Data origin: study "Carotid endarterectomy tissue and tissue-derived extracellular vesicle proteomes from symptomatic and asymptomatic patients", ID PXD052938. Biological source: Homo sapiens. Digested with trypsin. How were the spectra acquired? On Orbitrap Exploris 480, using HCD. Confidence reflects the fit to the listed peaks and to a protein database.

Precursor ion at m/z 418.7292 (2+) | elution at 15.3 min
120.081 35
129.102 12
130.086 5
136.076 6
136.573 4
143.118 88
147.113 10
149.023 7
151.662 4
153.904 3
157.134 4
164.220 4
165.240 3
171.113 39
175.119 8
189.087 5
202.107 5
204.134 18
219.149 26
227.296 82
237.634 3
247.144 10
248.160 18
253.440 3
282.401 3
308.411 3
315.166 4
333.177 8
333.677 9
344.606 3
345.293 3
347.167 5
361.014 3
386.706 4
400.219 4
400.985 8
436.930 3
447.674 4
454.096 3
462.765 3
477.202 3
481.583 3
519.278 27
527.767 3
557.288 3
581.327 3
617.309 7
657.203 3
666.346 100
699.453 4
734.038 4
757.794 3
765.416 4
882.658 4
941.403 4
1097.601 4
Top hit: AVFVSEGK (high)
Mods: none | Elemental formula: C38H61N9O12 | Monoisotopic mass: 835.4440 Da | Precursor mass error: -0.1 ppm | Intensity explained: 61% | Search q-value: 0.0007 | From protein: Coronin-1A (CORO1A, P31146) | Position in protein: 226-233 | Taxon: Homo sapiens | Measured neutral mass: 835.444 Da | Order not shown by the fragments: V4-S5
Fragment matches: Imm-F = 120.08, y1-H2O = 129.10, y1-NH3 = 130.09, a2 = 143.12, y1 = 147.11, b2 = 171.11, y2 = 204.13, int. VF-CO = 219.15, int. VF = 247.14, y3-H2O = 315.17, y3 = 333.18, y6^2+ = 333.68, y5 = 519.28, y6 = 666.35, y7 = 765.42